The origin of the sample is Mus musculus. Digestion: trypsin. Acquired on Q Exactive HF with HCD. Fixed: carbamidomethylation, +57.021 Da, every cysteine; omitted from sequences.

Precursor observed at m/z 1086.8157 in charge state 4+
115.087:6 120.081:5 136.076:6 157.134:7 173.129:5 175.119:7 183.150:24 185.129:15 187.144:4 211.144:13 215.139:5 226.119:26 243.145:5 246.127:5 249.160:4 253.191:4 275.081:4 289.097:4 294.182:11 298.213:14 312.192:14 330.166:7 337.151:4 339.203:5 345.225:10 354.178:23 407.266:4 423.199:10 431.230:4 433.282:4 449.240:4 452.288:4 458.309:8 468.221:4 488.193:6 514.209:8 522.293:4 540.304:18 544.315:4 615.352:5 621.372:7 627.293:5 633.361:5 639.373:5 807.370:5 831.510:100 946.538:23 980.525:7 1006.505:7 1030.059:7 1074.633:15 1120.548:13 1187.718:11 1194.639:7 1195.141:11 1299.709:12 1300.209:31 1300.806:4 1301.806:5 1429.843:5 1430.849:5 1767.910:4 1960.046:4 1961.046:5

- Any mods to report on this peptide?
  Nope.

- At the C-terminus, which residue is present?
  Arginine, written R.

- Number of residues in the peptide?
  Number of residues: 39.

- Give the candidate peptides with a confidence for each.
  LALYTACGGVNPQQCLPITLDVGTENEELLKDPLYIGLR (high, 99%)

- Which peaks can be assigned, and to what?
  831.510 y7
1300.209 y23^2+ M+1
226.119 int PQ
183.150 int LP-CO
946.538 y8
354.178 int PQQ
540.304 int PITLD
1074.633 y9
185.129 b2
298.213 b3
312.192 int PIT
1120.548 b11
211.144 int LP
1299.709 y23^2+
294.182 int PIT-H2O
1195.141 y21^2+ M+1
1187.718 y10
345.225 y3
458.309 y4
514.209 int PQQC
980.525 y17^2+
1006.505 b10
621.372 y5
1030.059 y18^2+
1194.639 y21^2+
175.119 y1
157.134 a2
330.166 int TLD
136.076 imm(Y)
1301.806 y11 M+1
1961.046 y17 M+1
627.293 int PQQCL
215.139 int IT
633.361 b6
615.352 b6-H2O
1430.849 y12 M+1
1429.843 y12
639.373 int PITLDV
1300.806 y11
468.221 int NPQQ
187.144 int IT-CO
289.097 int QC
544.315 b5-H2O
1767.910 y32-NH3^2+
275.081 int CGG
1960.046 y17
449.240 int ALYT